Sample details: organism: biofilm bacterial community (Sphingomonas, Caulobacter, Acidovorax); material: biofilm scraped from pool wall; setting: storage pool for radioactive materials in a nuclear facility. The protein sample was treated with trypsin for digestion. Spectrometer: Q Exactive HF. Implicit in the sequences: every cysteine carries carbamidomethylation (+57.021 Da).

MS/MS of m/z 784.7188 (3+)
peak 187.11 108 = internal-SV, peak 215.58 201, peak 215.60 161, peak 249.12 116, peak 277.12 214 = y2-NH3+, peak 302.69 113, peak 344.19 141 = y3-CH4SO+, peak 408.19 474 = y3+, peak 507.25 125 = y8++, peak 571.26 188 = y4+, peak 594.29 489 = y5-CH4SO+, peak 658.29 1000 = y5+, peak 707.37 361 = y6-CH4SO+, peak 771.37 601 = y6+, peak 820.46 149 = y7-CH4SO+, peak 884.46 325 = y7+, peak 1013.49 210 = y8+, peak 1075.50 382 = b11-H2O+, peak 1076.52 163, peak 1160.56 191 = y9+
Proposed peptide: IGTTYAVNADSVFELLSYNM[Oxidation]K 0.90
Modifications: oxidation on M20; Molecular formula: C105H162N24O35S; Error: -0.4 ppm; Explained intensity: 87%; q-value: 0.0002; Measured neutral mass: 2351.135 Da; Order taken from the database: I1-V12, N19-K21